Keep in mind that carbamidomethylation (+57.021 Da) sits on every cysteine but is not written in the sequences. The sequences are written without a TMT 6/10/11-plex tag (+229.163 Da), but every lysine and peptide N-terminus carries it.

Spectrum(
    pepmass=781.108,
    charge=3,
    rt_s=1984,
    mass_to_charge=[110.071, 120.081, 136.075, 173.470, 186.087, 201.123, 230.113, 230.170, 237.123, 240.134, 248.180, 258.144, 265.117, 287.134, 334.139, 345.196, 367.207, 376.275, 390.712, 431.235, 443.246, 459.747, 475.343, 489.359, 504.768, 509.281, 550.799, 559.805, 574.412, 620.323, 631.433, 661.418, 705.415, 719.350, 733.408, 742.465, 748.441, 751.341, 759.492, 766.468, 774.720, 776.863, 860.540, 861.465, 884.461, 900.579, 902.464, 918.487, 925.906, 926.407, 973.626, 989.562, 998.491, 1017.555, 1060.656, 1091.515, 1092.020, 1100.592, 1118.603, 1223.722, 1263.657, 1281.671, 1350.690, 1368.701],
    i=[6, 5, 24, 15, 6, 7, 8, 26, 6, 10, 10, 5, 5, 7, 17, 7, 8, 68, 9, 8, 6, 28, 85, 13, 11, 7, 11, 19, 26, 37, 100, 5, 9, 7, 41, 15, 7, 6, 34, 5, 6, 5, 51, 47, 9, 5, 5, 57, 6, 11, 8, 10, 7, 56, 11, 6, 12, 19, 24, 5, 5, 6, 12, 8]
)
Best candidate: EFNIQGVTYSLTQGVVK (0.99)
Modified residues: only the fixed ones
Calculated mass: 2340.3095 Da
Protein match: NEDD8-activating enzyme E1 catalytic subunit (CTHT_0057060, G0SCF8)
Species: Chaetomium thermophilum
Peak labels:
| m/z | ion |
|---|---|
| 120.081 | immonium F |
| 136.075 | immonium Y |
| 186.087 | internal-QG |
| 201.123 | internal-VT |
| 230.113 | internal-TQ |
| 230.170 | whole tag |
| 237.123 | internal-TY-CO |
| 240.134 | internal-GVT-H2O |
| 258.144 | internal-GVT |
| 265.117 | internal-TY |
| 287.134 | internal-TQG |
| 376.275 | y1 |
| 475.343 | y2 |
| 574.412 | y3 |
| 620.323 | b3 |
| 631.433 | y4 |
| 705.415 | a4 |
| 733.408 | b4 |
| 742.465 | y5-NH3 |
| 759.492 | y5 |
| 860.540 | y6 |
| 861.465 | b5 |
| 918.487 | b6 |
| 973.626 | y7 |
| 989.562 | a7 |
| 1017.555 | b7 |
| 1060.656 | y8 |
| 1100.592 | b8-H2O |
| 1118.603 | b8 |
| 1223.722 | y9 |
| 1263.657 | b9-H2O |
| 1281.671 | b9 |
| 1350.690 | b10-H2O |
| 1368.701 | b10 |

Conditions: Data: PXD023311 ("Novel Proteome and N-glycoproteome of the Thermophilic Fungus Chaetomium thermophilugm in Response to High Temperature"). This sample is of Thermochaetoides thermophila origin. The sample: strain: CGMCC 3.17990; material: mycelium; medium: CCM medium; time: 3 days growth; temperature: 30, 50 and 55 °C mixed in one TMT set; fraction: 3. Digested with trypsin. Fragment spectra were generated by HCD and measured on Q Exactive Plus.